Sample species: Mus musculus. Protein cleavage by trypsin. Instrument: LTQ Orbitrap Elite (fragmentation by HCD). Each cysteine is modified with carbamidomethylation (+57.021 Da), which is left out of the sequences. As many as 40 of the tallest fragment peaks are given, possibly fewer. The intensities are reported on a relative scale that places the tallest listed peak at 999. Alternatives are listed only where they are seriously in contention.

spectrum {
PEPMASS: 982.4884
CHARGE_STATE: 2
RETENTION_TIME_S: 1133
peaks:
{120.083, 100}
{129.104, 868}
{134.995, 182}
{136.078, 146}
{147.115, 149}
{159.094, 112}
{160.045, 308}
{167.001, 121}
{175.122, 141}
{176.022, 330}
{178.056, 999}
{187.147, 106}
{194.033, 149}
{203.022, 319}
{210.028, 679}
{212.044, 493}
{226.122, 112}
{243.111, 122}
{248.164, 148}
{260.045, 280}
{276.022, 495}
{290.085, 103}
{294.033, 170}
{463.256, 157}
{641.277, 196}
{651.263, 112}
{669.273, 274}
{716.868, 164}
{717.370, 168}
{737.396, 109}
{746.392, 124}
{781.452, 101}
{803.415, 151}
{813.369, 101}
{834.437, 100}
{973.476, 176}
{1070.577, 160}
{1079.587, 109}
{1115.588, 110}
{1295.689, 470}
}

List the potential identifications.
1) ECLEHPQGPLGPWSQTK | probable, 90%

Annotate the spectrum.
m/z 129.10: y1-H2O
m/z 147.12: y1
m/z 159.09: imm. W
m/z 248.16: y2
m/z 290.09: b2
m/z 463.26: y4
m/z 641.28: a5
m/z 651.26: b5-H2O
m/z 669.27: b5
m/z 746.39: y6
m/z 803.42: y7
m/z 973.48: precursor-H2O²⁺
m/z 1070.58: y10
m/z 1295.69: y12

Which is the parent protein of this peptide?
RIKEN cDNA 4930407I10 gene (4930407I10Rik, D3Z5T8), residues 253 to 269.